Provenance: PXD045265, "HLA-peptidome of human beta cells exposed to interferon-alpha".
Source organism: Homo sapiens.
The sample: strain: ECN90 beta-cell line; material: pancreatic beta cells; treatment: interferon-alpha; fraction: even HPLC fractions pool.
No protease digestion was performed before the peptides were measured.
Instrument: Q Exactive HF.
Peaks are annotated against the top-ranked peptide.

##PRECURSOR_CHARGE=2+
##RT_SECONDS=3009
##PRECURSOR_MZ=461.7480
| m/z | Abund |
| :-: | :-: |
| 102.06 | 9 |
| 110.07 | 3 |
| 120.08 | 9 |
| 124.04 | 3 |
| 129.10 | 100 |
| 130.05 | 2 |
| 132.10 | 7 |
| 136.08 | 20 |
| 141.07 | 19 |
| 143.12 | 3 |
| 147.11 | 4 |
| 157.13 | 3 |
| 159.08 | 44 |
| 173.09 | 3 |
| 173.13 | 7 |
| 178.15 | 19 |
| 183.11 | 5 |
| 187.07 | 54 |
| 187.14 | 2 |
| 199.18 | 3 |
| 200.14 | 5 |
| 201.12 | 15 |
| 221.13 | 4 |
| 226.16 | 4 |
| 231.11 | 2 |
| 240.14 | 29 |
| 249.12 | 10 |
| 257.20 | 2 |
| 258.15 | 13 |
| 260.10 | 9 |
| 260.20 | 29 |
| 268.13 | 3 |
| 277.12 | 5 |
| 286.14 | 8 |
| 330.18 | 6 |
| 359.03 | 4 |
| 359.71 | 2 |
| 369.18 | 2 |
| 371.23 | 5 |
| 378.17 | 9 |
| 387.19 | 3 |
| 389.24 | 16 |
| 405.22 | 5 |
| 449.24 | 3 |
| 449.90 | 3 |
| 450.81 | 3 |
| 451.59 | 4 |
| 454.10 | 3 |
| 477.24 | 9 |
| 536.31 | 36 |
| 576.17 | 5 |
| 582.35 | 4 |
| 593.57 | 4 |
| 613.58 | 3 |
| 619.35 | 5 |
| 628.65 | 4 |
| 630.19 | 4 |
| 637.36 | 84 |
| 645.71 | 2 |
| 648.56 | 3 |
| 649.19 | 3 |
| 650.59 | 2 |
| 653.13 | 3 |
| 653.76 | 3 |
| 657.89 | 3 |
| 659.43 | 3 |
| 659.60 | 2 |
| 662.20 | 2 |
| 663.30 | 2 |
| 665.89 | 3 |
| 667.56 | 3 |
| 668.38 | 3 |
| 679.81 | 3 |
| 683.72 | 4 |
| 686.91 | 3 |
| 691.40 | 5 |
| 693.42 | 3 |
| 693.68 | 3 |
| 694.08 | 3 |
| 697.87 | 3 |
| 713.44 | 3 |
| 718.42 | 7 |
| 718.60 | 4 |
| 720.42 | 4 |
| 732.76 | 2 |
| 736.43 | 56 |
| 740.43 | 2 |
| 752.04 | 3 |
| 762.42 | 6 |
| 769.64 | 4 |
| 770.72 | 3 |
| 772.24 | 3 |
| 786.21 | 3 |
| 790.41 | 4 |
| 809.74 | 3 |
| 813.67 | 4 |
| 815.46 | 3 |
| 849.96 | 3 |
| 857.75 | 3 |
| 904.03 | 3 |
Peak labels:
132.10,y(1) +I
260.20,y(2) +K
389.24,y(3) +E
536.31,y(4) +F
637.36,y(5) +T
736.43,y(6) +V
187.07,b(2) +GE
286.14,b(3) +V
387.19,b(4) +T
663.30,b(6) +FE
371.23,y(3)-H2O
619.35,y(5)-H2O
718.42,y(6)-H2O
359.71,y(6)-H2O++
268.13,b(3)-H2O
369.18,b(4)-H2O
159.08,a(2)
258.15,a(3)
173.13,internal VT-CO
183.11,internal VT-H2O
201.12,internal VT
221.13,internal TF-CO
231.11,internal TF-H2O
249.12,internal TF
277.12,internal FE
378.17,internal TFE
405.22,internal FEK
477.24,internal EVTF
102.06,immonium E
120.08,immonium F
Peptide candidates:
* GEVTFEKI, 0.99
Mods: none
Formula: C42H67N9O14
Precursor error: +0.8 ppm
Cleavages seen: 6 of 7
From protein: Beta-adrenergic receptor kinase 1 (GRK2, P25098)
Position in protein: 51-58
Protein's organism: Homo sapiens
Measured neutral mass: 921.481 Da